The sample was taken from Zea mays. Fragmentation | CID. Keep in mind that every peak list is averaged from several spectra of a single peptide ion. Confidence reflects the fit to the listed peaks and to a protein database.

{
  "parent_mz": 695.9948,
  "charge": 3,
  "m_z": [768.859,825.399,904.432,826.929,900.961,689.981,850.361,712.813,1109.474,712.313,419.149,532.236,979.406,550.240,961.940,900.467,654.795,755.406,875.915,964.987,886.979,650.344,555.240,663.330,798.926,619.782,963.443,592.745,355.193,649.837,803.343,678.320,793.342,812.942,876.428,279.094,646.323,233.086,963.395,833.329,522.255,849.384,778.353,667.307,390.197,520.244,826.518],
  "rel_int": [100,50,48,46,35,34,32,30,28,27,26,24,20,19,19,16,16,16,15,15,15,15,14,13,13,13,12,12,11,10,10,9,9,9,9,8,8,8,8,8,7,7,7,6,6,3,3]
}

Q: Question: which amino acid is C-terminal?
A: R, arginine.

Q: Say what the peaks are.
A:
1109.47  y9
555.24  y9^2+
654.80  y11^2+
712.31  y12^2+
768.86  y13^2+
825.40  y14^2+
875.92  y15^2+
904.43  y16^2+
961.94  y17^2+
279.09  b2
550.24  b5
663.33  b6
778.35  b7
849.38  b8
419.15  b4-H2O
532.24  b5-H2O
522.26  a5
689.98  prec-H2O^3+
712.81  y12^2+ 13C
876.43  y15^2+ 13C

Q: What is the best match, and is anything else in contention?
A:
1) YDGTIIDAKPWC(cam)FGGETR: secure

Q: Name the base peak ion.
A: The identity of the m/z 768.859 peak is y13^2+: the last 13 residues (IDAKPWCFGGETR), charge 2+.